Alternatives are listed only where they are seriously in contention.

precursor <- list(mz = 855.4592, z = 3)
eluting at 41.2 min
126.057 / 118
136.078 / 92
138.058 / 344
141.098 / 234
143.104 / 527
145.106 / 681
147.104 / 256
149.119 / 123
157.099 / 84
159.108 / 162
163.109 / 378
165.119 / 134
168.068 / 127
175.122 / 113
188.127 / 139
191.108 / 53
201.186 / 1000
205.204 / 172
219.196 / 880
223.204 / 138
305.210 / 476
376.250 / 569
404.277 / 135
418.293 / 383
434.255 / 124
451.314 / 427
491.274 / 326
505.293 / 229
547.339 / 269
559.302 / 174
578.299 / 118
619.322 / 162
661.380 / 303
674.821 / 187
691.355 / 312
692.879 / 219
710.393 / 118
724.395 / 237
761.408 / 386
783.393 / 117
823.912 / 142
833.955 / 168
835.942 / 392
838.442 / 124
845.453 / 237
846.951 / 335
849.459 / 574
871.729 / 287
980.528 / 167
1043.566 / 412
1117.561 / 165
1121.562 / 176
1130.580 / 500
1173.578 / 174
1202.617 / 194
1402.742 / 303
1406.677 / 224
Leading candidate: (itraq8)-LENPGLDHGPIHNQGETK(itraq8)
Assignment confidence: very high
Elemental formula: C97[13C]14H178N32[15N]2O35 | Theoretical neutral mass: 2563.3604 Da | Bonds covered: 9 of 17 | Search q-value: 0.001 | Protein match: Putative RNA recognition motif domain, SPOC-like domain-containing protein (Lalb_Chr10g0093501, A0A6A4PTV1)
Peak identities:
| m/z | ion |
|---|---|
| 305.210 | tag ion |
| 418.293 | b1 |
| 451.314 | y1 |
| 547.339 | b2 |
| 559.302 | y7++ |
| 619.322 | b9++ |
| 661.380 | b3 |
| 692.879 | y10++ |
| 724.395 | b11++ |
| 761.408 | y11++ |
| 849.459 | precursor-H2O+++ |
| 980.528 | y6 |
| 1043.566 | b7 |

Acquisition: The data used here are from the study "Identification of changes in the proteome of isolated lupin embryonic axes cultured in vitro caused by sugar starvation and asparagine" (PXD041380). Species in the dataset: Lupinus albus and Lupinus mutabilis. The study asks how sugar starvation and asparagine feeding change the proteome of lupin embryonic axes, with a focus on lipid breakdown, peroxisomes and autophagy. Embryonic axes of white lupin and Andean lupin were isolated from imbibed seeds and cultured for 96 h in the dark on Heller medium with or without 60 mM sucrose, each with or without 35 mM asparagine. Proteins were compared by multiplexed iTRAQ labelling in three independent experiments. Experimental condition: material: embryonic axes; time: 96 h in vitro culture; medium: Heller medium. The proteins had been digested by trypsin. Acquisition instrument: Q Exactive.